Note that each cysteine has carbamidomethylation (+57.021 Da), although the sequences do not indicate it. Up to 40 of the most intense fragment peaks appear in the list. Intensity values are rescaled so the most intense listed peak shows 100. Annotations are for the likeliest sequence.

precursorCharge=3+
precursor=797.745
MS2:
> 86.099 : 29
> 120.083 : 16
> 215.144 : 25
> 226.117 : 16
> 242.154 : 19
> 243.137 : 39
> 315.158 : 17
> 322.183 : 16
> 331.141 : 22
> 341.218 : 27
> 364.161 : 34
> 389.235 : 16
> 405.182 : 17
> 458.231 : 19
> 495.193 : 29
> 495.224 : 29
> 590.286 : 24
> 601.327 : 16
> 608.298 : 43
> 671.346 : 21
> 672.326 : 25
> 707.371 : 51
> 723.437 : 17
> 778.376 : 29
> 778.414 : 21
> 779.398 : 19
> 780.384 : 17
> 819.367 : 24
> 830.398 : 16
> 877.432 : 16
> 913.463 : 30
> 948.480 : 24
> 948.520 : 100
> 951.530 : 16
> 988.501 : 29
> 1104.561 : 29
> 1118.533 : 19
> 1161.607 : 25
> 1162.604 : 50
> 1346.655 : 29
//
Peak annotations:
364.161,y3
608.298,y5
707.371,y6
778.414,y7
948.520,y9
1161.607,y12
243.137,b2
913.463,b9
322.183,b3-H2O
215.144,a2
242.154,int. GLA
86.099,immonium L/I
120.083,immonium F
Likeliest peptide: LEPGSVCAVFGLGGVGLAVIMGCK, 60%
Observed mass: 2390.213 Da

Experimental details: Sample species: Homo sapiens. Sample conditions: material: induced pluripotent stem cells; strain: 32R1-P32. Proteins were subjected to digestion with trypsin. These spectra were measured on TripleTOF 5600.